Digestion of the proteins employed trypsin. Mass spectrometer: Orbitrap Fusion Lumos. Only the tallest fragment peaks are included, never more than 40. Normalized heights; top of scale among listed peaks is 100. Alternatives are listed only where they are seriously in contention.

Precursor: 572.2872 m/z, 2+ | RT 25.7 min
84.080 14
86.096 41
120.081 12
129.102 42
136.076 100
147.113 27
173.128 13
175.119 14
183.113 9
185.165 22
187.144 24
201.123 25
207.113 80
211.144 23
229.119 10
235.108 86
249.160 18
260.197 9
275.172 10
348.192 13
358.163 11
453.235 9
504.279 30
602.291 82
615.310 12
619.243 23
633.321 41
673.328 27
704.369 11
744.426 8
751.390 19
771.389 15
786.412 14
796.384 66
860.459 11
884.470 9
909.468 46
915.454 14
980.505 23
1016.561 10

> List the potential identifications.
YALYETQQK (prob. 0.99)

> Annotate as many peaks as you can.
Imm-K-17: 84.080
Imm-L/I: 86.096
y1-18: 129.102
Imm-Y: 136.076
y1: 147.113
a2: 207.113
b2: 235.108
y2: 275.172
b3: 348.192
y4: 504.279
y5-18: 615.310
y5: 633.321
y6: 796.384
y7: 909.468
y8: 980.505

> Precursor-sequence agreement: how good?
The theoretical m/z is 572.2877, which gives an error of -0.8 ppm.

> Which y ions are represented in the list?
y1, y2, y4, y5, y6, y7 and y8.

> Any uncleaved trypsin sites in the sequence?
No site was missed.

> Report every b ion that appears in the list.
b2 and b3.